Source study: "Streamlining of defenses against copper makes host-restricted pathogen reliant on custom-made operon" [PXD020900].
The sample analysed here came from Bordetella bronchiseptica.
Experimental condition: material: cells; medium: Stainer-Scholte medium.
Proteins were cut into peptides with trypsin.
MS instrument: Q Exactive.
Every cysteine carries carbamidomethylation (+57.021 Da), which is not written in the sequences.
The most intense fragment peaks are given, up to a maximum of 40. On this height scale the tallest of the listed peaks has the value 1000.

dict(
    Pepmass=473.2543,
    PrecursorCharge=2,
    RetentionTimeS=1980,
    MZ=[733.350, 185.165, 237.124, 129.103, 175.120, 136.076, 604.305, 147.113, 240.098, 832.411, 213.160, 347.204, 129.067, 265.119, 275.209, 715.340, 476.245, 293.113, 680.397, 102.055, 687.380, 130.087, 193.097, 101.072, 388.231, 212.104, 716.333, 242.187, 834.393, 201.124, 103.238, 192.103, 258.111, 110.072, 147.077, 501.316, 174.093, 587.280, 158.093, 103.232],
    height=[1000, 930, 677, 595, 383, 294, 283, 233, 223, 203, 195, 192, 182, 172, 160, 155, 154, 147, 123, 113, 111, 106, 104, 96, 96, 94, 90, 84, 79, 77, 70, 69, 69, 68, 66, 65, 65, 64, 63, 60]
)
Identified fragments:
- 175.120: y1
- 347.204: y3
- 476.245: y4
- 604.305: y5
- 733.350: y6
- 832.411: y7
- 213.160: b2
- 158.093: y1-17
- 587.280: y5-17
- 715.340: y6-18
- 185.165: a2
- 240.098: internal-EQ-18
- 258.111: internal-EQ
- 101.072: Imm-Q
- 102.055: Imm-E
Sequence: LVEQETAR
Chance of being right: 99%
Modified residues: none
Chemical formula: C39H68N12O15
Precursor mass error: +1.4 ppm
Share of listed intensity explained: 51%
From protein: Tripartite tricarboxylate transporter family receptor (L490_0923, A0ABR4RGP8)
Position in protein: 309-316
Species: Bordetella bronchiseptica
Residues whose order the peaks leave open: T6-A7